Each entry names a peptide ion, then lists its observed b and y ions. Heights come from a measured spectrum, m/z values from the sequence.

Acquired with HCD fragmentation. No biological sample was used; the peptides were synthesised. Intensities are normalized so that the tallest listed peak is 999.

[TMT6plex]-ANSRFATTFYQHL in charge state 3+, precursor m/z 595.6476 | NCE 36
132.102	20	y1
269.161	579	y2
301.207	30	b1
329.695	70	b4 2+
397.219	20	y3
403.230	20	b5 2+
415.250	30	b2
489.272	40	b7 2+
502.282	20	b3
539.796	390	b8 2+
560.283	20	y4
613.330	999	b9 2+
658.383	10	b4
694.862	789	b10 2+
758.891	919	b11 2+
808.399	20	y6
1078.584	30	b8
1225.653	60	b9
1388.716	70	b10
1516.775	10	b11

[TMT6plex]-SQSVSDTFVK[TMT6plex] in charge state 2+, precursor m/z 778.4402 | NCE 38
317.202	400	b1
376.276	999	y1
445.261	320	b2
475.344	310	y2
532.293	430	b3
622.413	170	y3
631.361	240	b4
718.393	110	b5
723.460	300	y4
833.420	450	b6
838.487	80	y5
925.519	140	y6
934.468	170	b7
1024.588	30	y7
1081.536	90	b8
1111.620	30	y8
1180.605	40	b9

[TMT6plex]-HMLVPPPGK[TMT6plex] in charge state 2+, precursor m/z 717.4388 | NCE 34
362.731	10	y5 2+
367.229	180	b1
376.276	110	y1
433.297	10	y2
498.270	250	b2
530.350	210	y3
611.354	480	b3
627.403	340	y4
710.422	559	b4
724.456	999	y5
823.524	60	y6
936.608	20	y7
1067.648	20	y8

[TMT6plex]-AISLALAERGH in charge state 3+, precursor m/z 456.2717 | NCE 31
156.077	230	y1
185.103	20	y3 2+
213.098	40	y2
249.625	10	y4 2+
285.143	140	y5 2+
301.207	60	b1
341.685	270	y6 2+
369.199	60	y3
377.204	100	y7 2+
414.291	150	b2
433.746	10	y8 2+
498.242	290	y4
501.323	699	b3
569.279	999	y5
577.858	40	b9 2+
606.369	70	b10 2+
614.407	679	b4
682.363	460	y6
685.445	719	b5
753.400	230	y7
798.529	40	b6

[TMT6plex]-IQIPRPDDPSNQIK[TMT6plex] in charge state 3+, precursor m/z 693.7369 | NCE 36
343.254	50	b1
376.276	130	y1
419.279	60	b5 2+
471.313	70	b2
489.360	50	y2
525.319	270	b7 2+
582.832	999	b8 2+
584.397	90	b3
617.418	30	y3
731.461	30	y4
731.896	20	b11 2+
748.407	50	y11 2+
795.925	40	b12 2+
804.949	20	y12 2+
818.493	20	y5
852.468	20	b13 2+
868.978	50	y13 2+
915.546	420	y6
1030.573	50	y7
1049.630	10	b7
1164.657	50	b8
1242.653	20	y9

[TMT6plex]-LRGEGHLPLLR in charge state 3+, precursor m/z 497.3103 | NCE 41
175.119	989	y1
249.674	70	y4 2+
250.181	60	b2 2+
278.692	20	b3 2+
288.203	80	y2
343.213	140	b4 2+
343.254	80	b1
371.724	160	b5 2+
401.287	80	y3
440.254	929	b6 2+
496.796	519	b7 2+
498.340	999	y4
545.322	150	b8 2+
601.864	70	b9 2+
611.424	220	y5
658.406	60	b10 2+
685.419	60	b4
742.441	180	b5
748.483	50	y6
805.504	80	y7
879.500	190	b6
991.568	90	y9
992.584	90	b7

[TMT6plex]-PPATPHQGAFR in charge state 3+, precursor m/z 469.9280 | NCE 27
175.119	120	y1
322.187	30	y2
327.223	30	b1
358.185	300	y6 2+
393.224	50	y3
406.712	999	y7 2+
415.740	539	b6 2+
450.246	789	y4
457.236	30	y8 2+
479.769	370	b7 2+
495.313	380	b3
508.280	50	b8 2+
541.281	30	y10 2+
543.798	100	b9 2+
578.305	829	y5
596.361	949	b4
617.333	50	b10 2+
693.413	20	b5
715.363	240	y6
812.416	170	y7
830.472	60	b6
913.464	10	y8
1081.554	30	y10

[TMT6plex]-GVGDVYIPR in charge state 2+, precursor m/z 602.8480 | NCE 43
175.119	180	y1
272.172	320	y2
287.192	100	b1
385.256	40	y3
386.260	70	b2
443.282	50	b3
548.319	60	y4
558.308	999	b4
647.388	480	y5
657.377	629	b5
762.414	20	y6
819.436	80	y7
820.440	460	b6
918.504	30	y8
933.524	50	b7

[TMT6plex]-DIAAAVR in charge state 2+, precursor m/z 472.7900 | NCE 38
175.119	999	y1
274.187	40	y2
345.197	350	b1
416.262	60	y4
458.281	170	b2
487.299	160	y5
529.318	310	b3
600.355	989	b4
671.393	869	b5
770.461	130	b6